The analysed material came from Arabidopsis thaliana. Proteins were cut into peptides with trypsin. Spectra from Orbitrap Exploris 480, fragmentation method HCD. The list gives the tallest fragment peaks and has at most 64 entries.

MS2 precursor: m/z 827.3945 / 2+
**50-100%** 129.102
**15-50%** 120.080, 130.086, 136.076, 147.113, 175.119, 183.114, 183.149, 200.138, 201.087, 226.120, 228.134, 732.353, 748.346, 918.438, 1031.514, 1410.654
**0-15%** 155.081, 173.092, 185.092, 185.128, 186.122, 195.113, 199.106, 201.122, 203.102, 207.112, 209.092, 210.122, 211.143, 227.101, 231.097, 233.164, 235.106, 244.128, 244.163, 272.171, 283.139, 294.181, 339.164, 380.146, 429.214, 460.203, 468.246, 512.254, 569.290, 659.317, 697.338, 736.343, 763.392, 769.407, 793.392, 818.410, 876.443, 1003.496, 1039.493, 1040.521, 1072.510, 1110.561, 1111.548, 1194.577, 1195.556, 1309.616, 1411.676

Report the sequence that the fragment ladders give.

Converting the precursor at m/z 827.3945 (2+) to neutral mass gives 1652.774 Da.

y ions, from the C-terminus, starting at water plus a proton (19.018):
y1 147.113: +128.095 = K
y2 294.181: +147.068 = F
y4 468.246: +174.065 = possibly A + C, or S + S
y5 569.290: +101.044 = T
y6 732.353: +163.063 = Y
y7 918.438: +186.085 = W
y8 1031.514: +113.076 = L/I
y9 1194.577: +163.063 = Y
y10 1309.616: +115.039 = D
y11 1410.654: +101.038 = T
What is left from the last y ion to MH+: 243.13 = possibly D + K, or R + S

b ions, from the N-terminus, starting at a proton (1.007):
b2 244.128: +243.121 = possibly D + K, or G + W, or R + S
b4 460.203: +216.075 = possibly C + L/I, or D + T, or E + S
b6 736.343: +276.140 = possibly L/I + Y

Reading, N- to C-terminus: [243.121]TDYLWYT[174.065]FK (unresolved stretches are given as masses). Any L could be I.

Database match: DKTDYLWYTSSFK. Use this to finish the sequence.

- DK: calculated 243.122, observed 243.121
- SS: calculated 174.064, observed 174.065
Total: 1652.772 Da calculated, 1652.774 Da from the precursor.

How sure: 0.99
Ions assigned:
m/z 147.113: y1
m/z 294.181: y2
m/z 468.246: y4
m/z 569.290: y5
m/z 732.353: y6
m/z 918.438: y7
m/z 1031.514: y8
m/z 1194.577: y9
m/z 1309.616: y10
m/z 1410.654: y11
m/z 244.128: b2
m/z 460.203: b4
m/z 736.343: b6
m/z 129.102: y1-H2O
m/z 130.086: y1-NH3
m/z 226.120: b2-H2O
m/z 227.101: b2-NH3
m/z 380.146: internal TDY
m/z 120.080: immonium F
m/z 136.076: immonium Y